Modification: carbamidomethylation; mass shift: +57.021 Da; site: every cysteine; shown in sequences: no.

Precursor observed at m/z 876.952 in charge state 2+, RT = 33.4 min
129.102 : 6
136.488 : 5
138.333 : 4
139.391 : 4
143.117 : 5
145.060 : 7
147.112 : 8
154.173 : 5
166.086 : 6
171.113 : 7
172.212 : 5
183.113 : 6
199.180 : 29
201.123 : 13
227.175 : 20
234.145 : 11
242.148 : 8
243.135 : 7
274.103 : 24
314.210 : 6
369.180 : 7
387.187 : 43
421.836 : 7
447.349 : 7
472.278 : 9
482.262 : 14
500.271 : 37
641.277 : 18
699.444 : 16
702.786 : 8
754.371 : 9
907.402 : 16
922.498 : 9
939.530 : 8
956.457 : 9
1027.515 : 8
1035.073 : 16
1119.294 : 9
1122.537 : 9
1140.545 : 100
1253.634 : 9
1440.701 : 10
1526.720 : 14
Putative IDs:
1. IISGEIPSTTIYEN(+0.98)SK [probable, 95%]
Theoretical neutral mass: 1751.8829 Da | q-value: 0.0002 | Taxon: Anaerostipes caccae | Neutral mass: 1751.889 Da | Order not shown by the fragments: G4-E5, P7-S8, Y12-N14
Identified fragments: 147.112 -> y1, 234.145 -> y2, 641.277 -> y5, 754.371 -> y6, 956.457 -> y8, 1140.545 -> y10, 1253.634 -> y11, 1526.720 -> y14, 227.175 -> b2, 314.210 -> b3, 500.271 -> b5, 129.102 -> y1-H2O, 1122.537 -> y10-H2O, 482.262 -> b5-H2O, 199.180 -> a2, 472.278 -> a5, 145.060 -> internal-SG, 183.113 -> internal-IS-H2O, 201.123 -> internal-IS, 243.135 -> internal-EI, 274.103 -> internal-SGE, 387.187 -> internal-ISGE

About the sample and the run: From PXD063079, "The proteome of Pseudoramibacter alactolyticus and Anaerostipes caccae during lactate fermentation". Organisms in this study: Anaerostipes caccae and Pseudoramibacter alactolyticus. The sample: material: cells; time: mid-exponential phase. Proteins were subjected to digestion with trypsin. Fragmentation: HCD; instrument: Q Exactive.